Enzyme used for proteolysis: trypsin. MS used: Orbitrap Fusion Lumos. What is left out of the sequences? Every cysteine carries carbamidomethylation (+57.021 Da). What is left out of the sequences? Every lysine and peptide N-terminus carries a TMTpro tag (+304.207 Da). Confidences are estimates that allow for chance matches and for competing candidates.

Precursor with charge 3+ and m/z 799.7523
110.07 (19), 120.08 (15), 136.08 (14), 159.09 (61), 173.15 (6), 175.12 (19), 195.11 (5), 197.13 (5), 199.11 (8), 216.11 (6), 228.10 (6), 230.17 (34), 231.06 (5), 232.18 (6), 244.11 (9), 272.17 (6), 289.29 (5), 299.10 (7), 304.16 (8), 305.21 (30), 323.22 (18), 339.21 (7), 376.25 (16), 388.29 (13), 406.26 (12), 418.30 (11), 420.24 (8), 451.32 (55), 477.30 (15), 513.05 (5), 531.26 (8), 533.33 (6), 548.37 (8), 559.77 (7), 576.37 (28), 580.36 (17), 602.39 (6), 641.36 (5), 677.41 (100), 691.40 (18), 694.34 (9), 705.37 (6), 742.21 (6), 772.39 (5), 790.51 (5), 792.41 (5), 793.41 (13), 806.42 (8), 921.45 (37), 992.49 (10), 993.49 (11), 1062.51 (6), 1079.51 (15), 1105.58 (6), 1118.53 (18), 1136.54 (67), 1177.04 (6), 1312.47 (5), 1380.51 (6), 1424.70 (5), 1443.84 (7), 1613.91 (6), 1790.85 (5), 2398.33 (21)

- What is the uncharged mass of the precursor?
  The calculation (m/z − 1.00728) × 3 returns 2396.235 Da.

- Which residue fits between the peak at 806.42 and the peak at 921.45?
  The spacing comes out at 115.03. That corresponds to aspartate (D), residue mass 115.03.

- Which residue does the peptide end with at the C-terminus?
  That is lysine (K).

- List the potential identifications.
  ATVDDDASGWELGVPEK [secure]

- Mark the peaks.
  {"159.09": "immonium W", "197.13": "internal VP", "216.11": "internal GW-CO", "231.06": "internal DD", "244.11": "internal GW", "305.21": "tag ion", "339.21": "y3++", "376.25": "b1", "451.32": "y1", "477.30": "b2", "548.37": "a3", "576.37": "b3", "580.36": "y2", "677.41": "y3", "691.40": "b4", "806.42": "b5", "921.45": "b6", "992.49": "b7", "993.49": "b7 isotope", "1079.51": "b8", "1118.53": "b9-H2O", "1136.54": "b9"}

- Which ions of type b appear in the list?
  b1, b2, b3, b4, b5, b6, b7, b8 and b9.